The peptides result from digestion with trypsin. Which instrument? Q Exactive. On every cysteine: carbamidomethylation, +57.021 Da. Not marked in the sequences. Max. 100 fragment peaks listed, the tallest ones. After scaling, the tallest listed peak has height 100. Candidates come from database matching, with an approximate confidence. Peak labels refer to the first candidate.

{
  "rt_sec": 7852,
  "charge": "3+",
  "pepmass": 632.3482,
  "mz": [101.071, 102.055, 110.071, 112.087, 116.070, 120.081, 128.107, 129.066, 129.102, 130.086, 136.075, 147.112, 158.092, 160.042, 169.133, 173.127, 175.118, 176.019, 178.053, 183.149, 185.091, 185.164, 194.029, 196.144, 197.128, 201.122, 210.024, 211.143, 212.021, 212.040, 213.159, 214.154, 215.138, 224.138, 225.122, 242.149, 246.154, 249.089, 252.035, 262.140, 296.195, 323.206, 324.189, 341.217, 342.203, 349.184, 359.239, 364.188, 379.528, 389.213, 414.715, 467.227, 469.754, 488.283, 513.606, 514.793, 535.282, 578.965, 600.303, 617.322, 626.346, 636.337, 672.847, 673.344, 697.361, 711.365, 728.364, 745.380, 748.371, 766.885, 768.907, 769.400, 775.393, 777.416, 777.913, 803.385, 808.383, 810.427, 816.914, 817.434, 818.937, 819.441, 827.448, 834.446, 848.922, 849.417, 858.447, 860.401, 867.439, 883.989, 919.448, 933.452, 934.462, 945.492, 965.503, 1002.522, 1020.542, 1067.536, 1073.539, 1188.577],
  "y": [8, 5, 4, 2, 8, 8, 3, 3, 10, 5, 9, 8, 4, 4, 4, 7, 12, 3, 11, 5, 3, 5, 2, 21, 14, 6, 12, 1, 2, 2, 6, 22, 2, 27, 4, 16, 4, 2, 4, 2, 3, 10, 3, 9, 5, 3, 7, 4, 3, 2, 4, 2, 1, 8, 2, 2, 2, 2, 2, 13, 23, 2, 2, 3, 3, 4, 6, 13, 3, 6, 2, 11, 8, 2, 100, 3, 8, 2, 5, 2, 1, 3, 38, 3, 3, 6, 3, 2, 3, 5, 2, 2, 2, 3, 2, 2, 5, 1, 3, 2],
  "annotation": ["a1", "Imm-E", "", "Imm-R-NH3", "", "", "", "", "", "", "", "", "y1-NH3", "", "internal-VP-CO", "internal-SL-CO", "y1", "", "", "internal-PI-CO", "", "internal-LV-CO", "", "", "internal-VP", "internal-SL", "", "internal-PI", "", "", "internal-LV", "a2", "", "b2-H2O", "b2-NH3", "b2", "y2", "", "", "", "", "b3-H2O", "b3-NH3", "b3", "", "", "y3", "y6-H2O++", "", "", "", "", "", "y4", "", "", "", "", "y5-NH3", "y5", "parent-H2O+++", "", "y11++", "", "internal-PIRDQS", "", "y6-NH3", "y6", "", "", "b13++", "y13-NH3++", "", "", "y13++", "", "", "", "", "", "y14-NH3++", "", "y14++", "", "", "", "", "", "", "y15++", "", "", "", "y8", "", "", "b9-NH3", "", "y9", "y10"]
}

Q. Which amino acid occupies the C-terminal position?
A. R, arginine.

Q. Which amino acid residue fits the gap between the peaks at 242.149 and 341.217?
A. That is a gap of 99.068, so it matches valine (V) (residue mass 99.068).

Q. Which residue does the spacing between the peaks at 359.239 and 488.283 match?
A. For a gap of 129.044, the match is glutamate (E), with residue mass 129.043.

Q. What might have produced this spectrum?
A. QLVPIRDQSLQEELAR (prob. 0.99)